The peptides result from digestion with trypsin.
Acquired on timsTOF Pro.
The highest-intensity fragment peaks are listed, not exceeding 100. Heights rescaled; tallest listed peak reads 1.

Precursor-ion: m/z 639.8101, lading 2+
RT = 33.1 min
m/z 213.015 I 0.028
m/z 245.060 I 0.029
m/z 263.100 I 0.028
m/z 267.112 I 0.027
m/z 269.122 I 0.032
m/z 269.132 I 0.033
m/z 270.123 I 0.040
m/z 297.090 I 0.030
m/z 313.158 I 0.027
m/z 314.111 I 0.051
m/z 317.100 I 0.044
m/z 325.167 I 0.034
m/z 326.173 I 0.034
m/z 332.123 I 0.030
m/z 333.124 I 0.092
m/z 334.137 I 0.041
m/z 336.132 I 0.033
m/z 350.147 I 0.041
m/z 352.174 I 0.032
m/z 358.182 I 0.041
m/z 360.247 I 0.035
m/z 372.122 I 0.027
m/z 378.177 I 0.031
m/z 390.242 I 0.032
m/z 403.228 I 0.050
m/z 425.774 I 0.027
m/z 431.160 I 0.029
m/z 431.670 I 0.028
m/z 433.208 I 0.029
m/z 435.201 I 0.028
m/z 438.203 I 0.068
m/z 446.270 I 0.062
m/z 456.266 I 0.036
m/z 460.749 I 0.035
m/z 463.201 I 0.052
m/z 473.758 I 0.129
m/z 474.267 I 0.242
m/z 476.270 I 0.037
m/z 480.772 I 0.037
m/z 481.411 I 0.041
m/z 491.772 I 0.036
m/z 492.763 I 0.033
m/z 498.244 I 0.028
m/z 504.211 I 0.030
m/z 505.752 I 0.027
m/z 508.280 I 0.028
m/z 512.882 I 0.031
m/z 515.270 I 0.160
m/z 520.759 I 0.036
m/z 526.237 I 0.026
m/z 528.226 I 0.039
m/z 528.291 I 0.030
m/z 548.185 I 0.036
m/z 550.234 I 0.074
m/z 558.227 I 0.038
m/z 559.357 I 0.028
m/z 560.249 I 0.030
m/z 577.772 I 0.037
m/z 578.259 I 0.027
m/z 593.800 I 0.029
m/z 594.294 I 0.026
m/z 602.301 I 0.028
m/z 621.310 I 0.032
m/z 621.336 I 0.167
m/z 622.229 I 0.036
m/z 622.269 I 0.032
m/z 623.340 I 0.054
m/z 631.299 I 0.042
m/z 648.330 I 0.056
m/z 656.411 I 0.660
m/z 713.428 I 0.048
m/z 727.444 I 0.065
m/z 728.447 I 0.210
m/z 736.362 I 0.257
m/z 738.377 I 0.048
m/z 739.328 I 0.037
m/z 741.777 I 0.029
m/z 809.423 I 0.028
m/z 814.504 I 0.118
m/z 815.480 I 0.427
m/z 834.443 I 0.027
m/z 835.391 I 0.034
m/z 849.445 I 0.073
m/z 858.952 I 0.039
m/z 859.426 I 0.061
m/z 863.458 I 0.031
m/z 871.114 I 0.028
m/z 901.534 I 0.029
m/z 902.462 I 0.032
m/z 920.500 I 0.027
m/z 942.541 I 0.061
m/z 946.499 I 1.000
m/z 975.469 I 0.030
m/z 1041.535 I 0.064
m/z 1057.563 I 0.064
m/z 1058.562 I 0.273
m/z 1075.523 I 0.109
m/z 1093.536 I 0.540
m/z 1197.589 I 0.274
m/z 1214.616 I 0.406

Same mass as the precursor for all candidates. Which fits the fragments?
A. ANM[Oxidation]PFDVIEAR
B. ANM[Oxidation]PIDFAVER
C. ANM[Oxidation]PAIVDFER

Selected: B, ANM[Oxidation]PIDFAVER. Count the b and y ions that match: 5 for A, 10 for B and 6 for C.

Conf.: 99%
Peak labels: 326.173 PID internal | 333.124 b3 | 358.182 M[Oxidation]PI internal | 403.228 y3 | 433.208 DFAV internal | 473.758 y8(2+) | 474.267 y4 | 526.237 b5-17 | 621.336 y5 | 631.299 precursor-17(2+) | 736.362 y6 | 849.445 y7 | 946.499 y8 | 975.469 b9 | 1075.523 y9-18 | 1093.536 y9
Likely interfering peptide: AFDQSAPISAIR (2+, m/z 638.34): 334.137 b3 | 446.270 y4 | 559.357 y5 | 656.411 y6 | 727.444 y7 | 942.541 y9 | 1057.563 y10